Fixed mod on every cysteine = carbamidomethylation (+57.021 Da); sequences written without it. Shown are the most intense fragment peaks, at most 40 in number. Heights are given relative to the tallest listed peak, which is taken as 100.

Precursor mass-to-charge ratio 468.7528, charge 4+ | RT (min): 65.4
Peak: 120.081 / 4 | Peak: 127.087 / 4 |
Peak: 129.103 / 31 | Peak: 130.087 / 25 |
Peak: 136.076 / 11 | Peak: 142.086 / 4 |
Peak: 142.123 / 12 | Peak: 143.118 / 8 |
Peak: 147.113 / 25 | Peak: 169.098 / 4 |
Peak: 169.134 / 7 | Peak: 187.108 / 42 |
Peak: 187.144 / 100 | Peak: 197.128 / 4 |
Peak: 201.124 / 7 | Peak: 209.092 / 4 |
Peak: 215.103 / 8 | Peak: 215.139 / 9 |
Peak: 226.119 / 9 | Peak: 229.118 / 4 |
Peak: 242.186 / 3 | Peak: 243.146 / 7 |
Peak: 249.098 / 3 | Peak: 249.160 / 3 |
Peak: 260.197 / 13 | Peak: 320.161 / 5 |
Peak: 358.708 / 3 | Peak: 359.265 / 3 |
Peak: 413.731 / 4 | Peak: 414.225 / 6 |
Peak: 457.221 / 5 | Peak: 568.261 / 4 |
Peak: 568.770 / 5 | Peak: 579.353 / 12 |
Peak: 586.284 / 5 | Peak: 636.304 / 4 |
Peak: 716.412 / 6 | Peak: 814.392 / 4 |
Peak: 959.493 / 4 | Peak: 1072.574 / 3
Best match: TIDVNKEIDQHGYVIK - 99%
Modifications: none
Calculated mass: 1870.9789 Da
Share of listed intensity explained: 79%
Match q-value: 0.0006
Precursor neutral mass: 1870.982 Da
Stretches of unproven order: T1-I2, D3-E7, D9-Q10, G12-Y13
Peaks accounted for:
129.103: y1-H2O
130.087: y1-NH3
136.076: imm. Y
147.113: y1
187.108: internal DV-CO
187.144: a2
197.128: b2-H2O
201.124: internal ID-CO
215.103: internal DV
215.139: b2
229.118: internal ID
242.186: y2-H2O
243.146: internal NK
260.197: y2
320.161: internal GYV
358.708: y6^2+
359.265: y3
414.225: y7-NH3^2+
457.221: internal HGYV
579.353: y5
716.412: y6
959.493: y8
1072.574: y9

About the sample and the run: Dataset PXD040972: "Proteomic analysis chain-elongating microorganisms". Sample details: organism: Clostridium kluyveri-dominated enrichment culture; material: cell pellet; medium: mineral medium. Digestion protease: trypsin. The instrument was Q Exactive, and the fragmentation method was HCD.